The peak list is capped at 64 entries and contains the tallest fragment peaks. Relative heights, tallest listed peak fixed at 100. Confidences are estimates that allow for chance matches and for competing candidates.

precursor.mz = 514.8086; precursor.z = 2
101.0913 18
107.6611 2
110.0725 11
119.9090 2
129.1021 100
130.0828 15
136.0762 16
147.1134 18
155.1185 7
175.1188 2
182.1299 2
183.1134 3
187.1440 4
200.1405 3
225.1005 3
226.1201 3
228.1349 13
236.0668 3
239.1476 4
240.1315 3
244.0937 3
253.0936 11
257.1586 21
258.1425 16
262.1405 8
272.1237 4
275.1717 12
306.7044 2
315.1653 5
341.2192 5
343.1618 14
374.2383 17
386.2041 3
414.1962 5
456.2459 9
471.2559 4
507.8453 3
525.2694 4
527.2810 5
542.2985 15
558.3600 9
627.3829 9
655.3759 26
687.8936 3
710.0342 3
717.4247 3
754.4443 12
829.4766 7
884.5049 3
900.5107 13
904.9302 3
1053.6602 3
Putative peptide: KADGVAIVQK
Reliability: confident, 99%
Mods: none
Elemental formula: C45H81N13O14
Theoretical neutral mass: 1027.6026 Da
Matched intensity: 68%
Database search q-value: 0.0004
Order not shown by the fragments: G4-V5
Fragment assignments: y1-H2O 129.1021; y1 147.1134; b2-H2O 182.1299; b2-NH3 183.1134; b2 200.1405; int(GVA) 228.1349; int(ADG) 244.0937; y2-H2O 257.1586; y2-NH3 258.1425; int(DGV) 272.1237; y2 275.1717; b3 315.1653; int(IVQ) 341.2192; int(ADGV) 343.1618; y3 374.2383; b5 471.2559; b6-NH3 525.2694; b6 542.2985; y5 558.3600; a7 627.3829; b7 655.3759; b8 754.4443; y8 829.4766; y9 900.5107

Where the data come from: The sample material stems from Paramecium tetraurelia. Conditions of this sample: material: whole-cell extract; time: beginning of sexual cycle (meiosis); medium: WGP medium, then starved; extract: anti-FLAG immunoprecipitate. The sample was digested using trypsin. Analysis was carried out on Q Exactive.